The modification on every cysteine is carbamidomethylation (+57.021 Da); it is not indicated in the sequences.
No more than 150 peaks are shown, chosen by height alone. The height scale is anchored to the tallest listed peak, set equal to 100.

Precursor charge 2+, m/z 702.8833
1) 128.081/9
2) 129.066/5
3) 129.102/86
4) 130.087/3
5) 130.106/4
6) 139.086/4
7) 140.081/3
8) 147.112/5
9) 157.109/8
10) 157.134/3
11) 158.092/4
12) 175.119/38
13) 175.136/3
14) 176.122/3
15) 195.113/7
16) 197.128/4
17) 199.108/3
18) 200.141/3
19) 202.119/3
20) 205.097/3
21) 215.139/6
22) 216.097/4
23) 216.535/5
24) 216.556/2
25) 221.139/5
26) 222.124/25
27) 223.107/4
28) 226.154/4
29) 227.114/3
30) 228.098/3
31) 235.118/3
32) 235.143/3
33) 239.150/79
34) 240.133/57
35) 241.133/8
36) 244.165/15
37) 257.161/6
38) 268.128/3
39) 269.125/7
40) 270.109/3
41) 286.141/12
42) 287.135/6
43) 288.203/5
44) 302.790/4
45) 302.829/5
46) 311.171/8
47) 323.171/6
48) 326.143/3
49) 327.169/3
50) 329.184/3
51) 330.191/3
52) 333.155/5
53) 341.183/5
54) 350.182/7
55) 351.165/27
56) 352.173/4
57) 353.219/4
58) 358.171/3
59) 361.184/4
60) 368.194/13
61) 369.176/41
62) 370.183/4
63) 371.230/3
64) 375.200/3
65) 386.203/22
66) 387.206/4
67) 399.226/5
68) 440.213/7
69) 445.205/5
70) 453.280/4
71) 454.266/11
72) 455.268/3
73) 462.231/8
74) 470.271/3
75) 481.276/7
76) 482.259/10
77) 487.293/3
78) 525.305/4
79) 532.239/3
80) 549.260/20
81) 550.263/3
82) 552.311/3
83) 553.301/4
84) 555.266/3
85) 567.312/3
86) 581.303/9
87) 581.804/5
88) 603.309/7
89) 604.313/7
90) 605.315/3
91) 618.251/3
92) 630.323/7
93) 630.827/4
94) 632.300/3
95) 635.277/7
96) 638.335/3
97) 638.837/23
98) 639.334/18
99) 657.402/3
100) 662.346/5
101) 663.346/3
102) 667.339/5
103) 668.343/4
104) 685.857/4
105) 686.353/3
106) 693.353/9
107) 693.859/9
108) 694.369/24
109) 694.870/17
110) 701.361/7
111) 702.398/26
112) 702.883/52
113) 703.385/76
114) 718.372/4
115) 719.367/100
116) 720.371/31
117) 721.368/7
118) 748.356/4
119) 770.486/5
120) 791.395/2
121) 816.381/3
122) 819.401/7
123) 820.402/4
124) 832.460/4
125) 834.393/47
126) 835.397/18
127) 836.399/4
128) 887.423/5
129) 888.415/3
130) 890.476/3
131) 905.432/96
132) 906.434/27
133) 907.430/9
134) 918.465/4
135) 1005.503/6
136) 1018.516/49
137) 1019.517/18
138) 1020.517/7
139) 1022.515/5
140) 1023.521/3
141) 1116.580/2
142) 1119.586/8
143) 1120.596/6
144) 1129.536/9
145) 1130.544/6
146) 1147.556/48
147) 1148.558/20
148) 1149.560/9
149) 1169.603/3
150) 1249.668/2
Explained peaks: 129.102 y1-H2O, 130.087 y1-NH3, 130.106 y1-H2O+i, 147.112 y1, 226.154 y2-H2O, 244.165 y2, 269.125 b2-NH3, 326.143 b3-NH3, 470.271 y4-NH3, 487.293 y4, 581.303 b10(2+), 581.804 b10(2+)+i, 618.251 b5-NH3, 635.277 b5, 657.402 y6, 694.369 prec-NH3(2+), 694.870 prec-NH3(2+)+i, 702.883 prec(2+), 703.385 prec(2+)+i, 720.371 a6, 748.356 b6, 770.486 y7, 819.401 b7, 820.402 b7+i, 890.476 a8, 918.465 b8, 1005.503 b9
Likeliest peptide: REGYELAVSRPK - 0.90
Mods: none; Formula: C61H101N19O19; Precursor mass error: -0.0 ppm; Share of listed intensity explained: 23%; Backbone bonds with an ion: 7 of 11; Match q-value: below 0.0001; Protein match: Large ribosomal subunit assembly factor BipA (typA, B4EZC1); Species: Proteus mirabilis; Stretches of unproven order: R1-E5
Looks chimeric with: QKEIADGLSSAER (2+), giving 175.119 y1, 257.161 b2, 375.200 y3, 386.203 b3, 462.231 y4, 549.260 y5, 662.346 y6, 719.367 y7, 834.393 y8, 905.432 y9, 1018.516 y10, 1147.556 y11

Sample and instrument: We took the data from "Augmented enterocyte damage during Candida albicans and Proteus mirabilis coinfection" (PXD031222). Organisms in this study: Candida albicans and Proteus mirabilis HI4320. Recorded for this sample: strain: HI4320; medium: KBM cell culture medium; treatment: none (unconditioned medium); time: 5 h. The sample was digested using trypsin. Spectra from Q Exactive HF.